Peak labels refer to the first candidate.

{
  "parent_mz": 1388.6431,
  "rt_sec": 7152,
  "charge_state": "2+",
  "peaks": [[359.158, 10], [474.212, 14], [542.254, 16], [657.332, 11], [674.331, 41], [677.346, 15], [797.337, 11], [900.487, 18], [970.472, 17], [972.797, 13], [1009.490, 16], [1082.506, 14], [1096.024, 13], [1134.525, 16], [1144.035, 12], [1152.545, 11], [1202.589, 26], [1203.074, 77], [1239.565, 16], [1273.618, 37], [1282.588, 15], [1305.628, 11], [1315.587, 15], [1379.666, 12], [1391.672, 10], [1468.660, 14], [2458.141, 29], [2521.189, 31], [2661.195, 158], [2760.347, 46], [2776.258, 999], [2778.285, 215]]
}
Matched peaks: y5 at 474.212; y7 +SL at 674.331; y9 +LL at 900.487; b24(2+) at 1273.618; b25 +D at 2661.195; y23-17 at 2458.141; precursor-18(2+) at 1379.666; precursor at 2776.258
ID: TLSSM(ox)IM(ox)EDTSGDYKNALLSLVGSDP
Assignment confidence: 0.60

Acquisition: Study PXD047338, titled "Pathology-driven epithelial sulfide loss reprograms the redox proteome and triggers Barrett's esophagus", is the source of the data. The sample comes from Homo sapiens. Recorded for this sample: material: esophageal biopsy. The protein sample was treated with trypsin for digestion. Measured on timsTOF Pro 2.